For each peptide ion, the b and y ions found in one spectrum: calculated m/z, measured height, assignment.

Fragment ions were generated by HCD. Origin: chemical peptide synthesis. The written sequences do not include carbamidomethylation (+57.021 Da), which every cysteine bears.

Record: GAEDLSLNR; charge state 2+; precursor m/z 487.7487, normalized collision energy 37
489.278,100 "y4+" / 602.362,63 "y5+" / 717.389,57 "y6+" / 129.066,39 "b2+" / 402.246,26 "y3+" /
175.119,23 "y1+" / 846.432,22 "y7+" / 289.162,18 "y2+" / 258.108,7 "b3+" / 373.135,6 "b4+"

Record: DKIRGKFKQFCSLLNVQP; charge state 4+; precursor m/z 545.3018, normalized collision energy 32
116.071,100 "y1+" / 918.501,43 "b15++" / 804.932,36 "y13++" / 804.938,36 "b13++" / 861.480,26 "b14++" /
612.670,25 "b15+++" / 536.957,22 "y13+++" / 536.961,22 "b13+++" / 574.656,14 "b14+++" / 968.035,9 "y16++" /
748.396,9 "b12++" / 645.693,7 "y16+++" / 499.266,6 "b12+++" / 704.880,4 "b11++" / 244.129,3 "y2+" /
911.493,3 "y15++" / 513.314,2 "b4+" / 624.864,2 "b10++" / 357.213,2 "b3+" / 570.325,2 "y5+" /
487.301,2 "b8++" / 470.255,1 "b11+++" / 551.330,1 "b9++" / 607.998,1 "y15+++" / 698.431,1 "b6+"

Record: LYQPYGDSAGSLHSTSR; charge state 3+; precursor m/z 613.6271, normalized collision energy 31
717.834,100 "y14++" / 587.776,34 "y12++" / 450.231,22 "y4+" / 844.427,22 "y8+" / 669.308,22 "y13++" /
277.155,21 "b2+" / 1174.545,21 "y12+" / 587.290,18 "y5+" / 1002.496,15 "y10+" / 501.752,14 "y10++" /
175.119,10 "y1+" / 405.213,9 "b3+" / 915.464,8 "y9+" / 700.374,7 "y6+" / 1337.608,7 "y13+" /
422.717,6 "y8++" / 363.199,5 "y3+" / 787.406,5 "y7+" / 458.236,3 "y9++" / 294.148,3 "y5++" /
262.151,3 "y2+" / 1117.523,2 "y11+"

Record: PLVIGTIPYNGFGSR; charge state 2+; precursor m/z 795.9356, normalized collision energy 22
897.421,100 "y8+" / 310.213,36 "b3+" / 1168.575,32 "y11+" / 694.450,28 "b7+" / 1281.659,23 "y12+" /
423.297,21 "b4+" / 211.144,17 "b2+" / 1111.553,13 "y10+" / 581.366,13 "b6+" / 480.318,9 "b5+" /
1380.727,8 "y13+" / 690.867,7 "y13++" / 747.409,4 "y14++" / 175.119,2 "y1+" / 319.172,2 "y3+" /
641.333,2 "y12++"

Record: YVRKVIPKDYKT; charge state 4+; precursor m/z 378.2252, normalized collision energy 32
646.404,100 "b5+" / 120.066,93 "y1+" / 759.488,92 "b6+" / 248.160,74 "y2+" / 751.398,74 "y6+" /
376.203,63 "y6++" / 323.705,61 "b5++" / 380.247,61 "b6++" / 547.335,61 "b4+" / 526.251,55 "y4+" /
411.224,37 "y3+" / 654.346,32 "y5+" / 550.335,30 "b9++" / 263.139,16 "b2+" / 449.610,13 "y11+++" /
274.171,11 "b4++" / 428.774,11 "b7++"

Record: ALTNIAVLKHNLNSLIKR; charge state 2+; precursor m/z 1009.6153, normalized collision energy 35
1094.643,100 "y9+" / 1222.738,71 "y10+" / 1335.822,68 "y11+" / 1505.927,53 "y13+" / 400.219,45 "b4+" /
957.584,41 "y8+" / 175.119,37 "y1+" / 1434.890,33 "y12+" / 185.128,26 "b2+" / 584.340,22 "b6+" /
513.303,21 "b5+" / 753.467,18 "y13++" / 917.555,14 "y16++" / 843.541,14 "y7+" / 683.409,13 "b7+" /
286.176,11 "b3+" / 730.457,10 "y6+" / 547.825,10 "y9++" / 668.415,9 "y11++" / 810.009,9 "y14++" /
867.031,9 "y15++" / 611.873,8 "y10++" / 717.949,8 "y12++" / 303.214,8 "y2+" / 416.298,6 "y3+" /
616.414,6 "y5+" / 1733.054,5 "y15+" / 1619.011,4 "y14+" / 1175.690,4 "b11+" / 529.382,3 "y4+" /
974.097,3 "y17++"

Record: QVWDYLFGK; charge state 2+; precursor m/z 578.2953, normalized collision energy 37
351.203,100 "y3+" / 204.134,75 "y2+" / 742.377,31 "y6+" / 464.287,30 "y4+" / 627.350,29 "y5+" /
147.113,24 "y1+" / 928.456,22 "y7+" / 228.134,11 "b2+" / 1027.525,1 "y8+" / 414.214,1 "b3+" /
1009.478,1 "b8+" / 529.241,1 "b4+" / 692.304,1 "b5+"

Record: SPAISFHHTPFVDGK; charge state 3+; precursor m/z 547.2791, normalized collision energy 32
728.373,100 "y13++" / 204.134,84 "y2+" / 662.351,78 "y6+" / 256.129,63 "b3+" / 692.854,62 "y12++" /
636.312,60 "y11++" / 185.092,54 "b2+" / 763.398,37 "y7+" / 319.161,35 "y3+" / 900.457,27 "y8+" /
519.262,23 "y9++" / 418.230,13 "y4+" / 450.732,13 "y8++" / 776.899,12 "y14++" / 147.113,11 "y1+" /
369.213,9 "b4+" / 592.796,7 "y10++" / 565.298,7 "y5+" / 1037.516,7 "y9+" / 331.679,6 "y6++" /
489.743,6 "b9++" / 740.373,5 "b7+" / 1271.617,4 "y11+" / 611.804,4 "b11++" / 978.479,4 "b9+" /
382.203,4 "y7++" / 439.219,4 "b8++" / 456.245,3 "b5+" / 718.852,3 "b13++" / 603.314,2 "b6+" /
877.432,2 "b8+" / 1184.585,2 "y10+"

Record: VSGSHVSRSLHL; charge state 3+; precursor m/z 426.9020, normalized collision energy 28
590.315,100 "y11++" / 546.799,31 "y10++" / 269.161,17 "y2+" / 474.772,16 "y8++" / 712.410,15 "y6+" /
811.478,13 "y7+" / 187.108,8 "b2+" / 518.288,7 "y9++" / 468.220,5 "b5+" / 132.102,4 "y1+" /
625.378,2 "y5+" / 406.243,2 "y7++" / 574.302,1 "b11++" / 469.277,1 "y4+" / 1010.538,1 "b10+" /
948.537,1 "y8+" / 382.245,1 "y3+" / 356.709,1 "y6++" / 449.230,1 "b9++" / 505.773,1 "b10++"

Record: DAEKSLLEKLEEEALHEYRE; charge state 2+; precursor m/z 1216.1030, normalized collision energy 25
1158.589,100 "y19++" / 733.326,46 "y5+" / 467.225,36 "y3+" / 1058.550,34 "y17++" / 1142.576,33 "b19++" /
1127.631,30 "b10+" / 886.452,30 "b8+" / 1175.533,25 "y9+" / 596.267,24 "y4+" / 1014.547,23 "b9+" /
917.448,23 "y7+" / 1046.490,22 "y8+" / 994.502,22 "y16++" / 846.410,16 "y6+" / 757.409,16 "b7+" /
1304.575,15 "y10+" / 1256.673,15 "b11+" / 644.325,11 "b6+" / 531.241,9 "b5+" / 316.114,8 "b3+"

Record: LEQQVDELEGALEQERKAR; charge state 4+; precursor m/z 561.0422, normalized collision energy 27
579.323,100 "y10++" / 643.844,73 "y11++" / 842.389,18 "b7+" / 700.386,14 "y12++" / 515.294,11 "y8++" /
550.812,10 "y9++" / 243.134,9 "b2+" / 598.320,7 "b5+" / 499.251,6 "b4+" / 822.421,6 "y14++" /
458.752,6 "y7++" / 713.346,6 "b6+" / 764.908,5 "y13++" / 955.473,4 "b8+" / 467.260,3 "y12+++" /
371.193,3 "b3+" / 667.012,2 "y17+++" / 386.551,2 "y10+++" / 394.230,2 "y6++" / 429.565,2 "y11+++" /
871.955,2 "y15++" / 581.639,1 "y15+++" / 548.616,1 "y14+++" / 175.119,1 "y1+" / 624.325,1 "y16+++" /
343.865,1 "y8+++" / 367.544,1 "y9+++" / 530.352,1 "y4+" / 1141.537,1 "b10+" / 710.026,1 "y18+++" /
935.984,1 "y16++" / 265.680,1 "y4++" / 510.274,1 "y13+++" / 1212.574,1 "b11+" / 374.251,1 "y3+" /
330.201,1 "y5++"

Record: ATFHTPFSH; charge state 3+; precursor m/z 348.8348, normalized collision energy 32
156.077,100 "y1+" / 243.109,57 "y2+" / 487.230,41 "y4+" / 588.278,16 "y5+" / 390.177,15 "y3+" /
244.119,8 "y4++" / 173.092,6 "b2+" / 363.172,6 "y6++" / 328.164,4 "b6++" / 725.337,3 "y6+" /
436.706,1 "y7++"

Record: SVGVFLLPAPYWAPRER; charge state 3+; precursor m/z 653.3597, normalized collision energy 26
621.823,100 "y10++" / 808.441,97 "y13++" / 886.486,43 "y15++" / 678.365,40 "y11++" / 734.907,38 "y12++" /
244.129,20 "b3+" / 187.108,12 "b2+" / 343.198,11 "b4+" / 857.975,6 "y14++" / 537.778,5 "y8++" /
175.119,4 "y1+" / 304.162,4 "y2+" / 603.350,3 "b6+" / 490.266,3 "b5+" / 716.434,2 "b7+" /
573.296,2 "y9++" / 1242.638,2 "y10+" / 557.315,1 "y4+"

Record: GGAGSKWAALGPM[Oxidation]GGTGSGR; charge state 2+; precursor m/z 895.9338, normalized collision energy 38
644.315,100 "b7+" / 892.394,100 "y10+" / 1076.515,92 "y12+" / 1147.552,77 "y13+" / 591.284,72 "y7+" /
330.141,71 "b5+" / 175.119,70 "y1+" / 376.194,61 "y4+" / 232.140,59 "y2+" / 715.352,56 "b8+" /
458.236,54 "b6+" / 1005.478,49 "y11+" / 786.389,47 "b9+" / 186.087,43 "b3+" / 319.172,39 "y3+" /
1333.632,39 "y14+"